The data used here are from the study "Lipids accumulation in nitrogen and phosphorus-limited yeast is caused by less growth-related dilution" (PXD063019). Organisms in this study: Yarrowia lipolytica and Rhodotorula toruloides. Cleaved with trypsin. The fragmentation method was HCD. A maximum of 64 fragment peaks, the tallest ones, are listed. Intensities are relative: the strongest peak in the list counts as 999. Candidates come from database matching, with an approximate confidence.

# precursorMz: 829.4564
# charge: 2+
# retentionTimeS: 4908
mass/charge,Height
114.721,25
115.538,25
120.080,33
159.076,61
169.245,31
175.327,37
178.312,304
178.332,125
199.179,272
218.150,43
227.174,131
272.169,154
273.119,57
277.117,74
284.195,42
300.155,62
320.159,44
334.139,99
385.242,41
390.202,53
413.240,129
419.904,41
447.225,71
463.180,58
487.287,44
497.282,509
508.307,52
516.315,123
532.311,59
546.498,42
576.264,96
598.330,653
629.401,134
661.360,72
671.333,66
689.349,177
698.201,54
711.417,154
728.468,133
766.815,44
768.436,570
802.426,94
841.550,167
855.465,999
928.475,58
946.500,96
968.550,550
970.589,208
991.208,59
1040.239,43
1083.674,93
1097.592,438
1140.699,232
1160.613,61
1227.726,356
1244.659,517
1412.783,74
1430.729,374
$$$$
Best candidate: SASGQSGLELVLAQVAK - near certain, 99%
Mods: none; Chemical formula: C71H124N20O25; Theoretical neutral mass: 1656.9046 Da; Precursor error: -3.9 ppm; Intensity explained: 17%; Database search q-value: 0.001; Neutral mass: 1656.898 Da; Order not shown by the fragments: S1-A2, G4-Q5, A13-V15, A16-K17
Peaks accounted for:
mz,ion
218.15,y2
516.32,y5
629.40,y6
728.47,y7
841.55,y8
970.59,y9
1083.67,y10
1140.70,y11
1227.73,y12
1412.78,y14
159.08,b2
Probable second peptide in the scan: LLGEFELSGITPQPR (2+, m/z 828.95): b2 227.17, y2 272.17, b3 284.20, b4 413.24, y4 497.28, y5 598.33, b6 689.35, y6 711.42, y7 768.44, y8 855.47, y9 968.55, y10 1097.59, b11 1160.61, y11 1244.66, y13 1430.73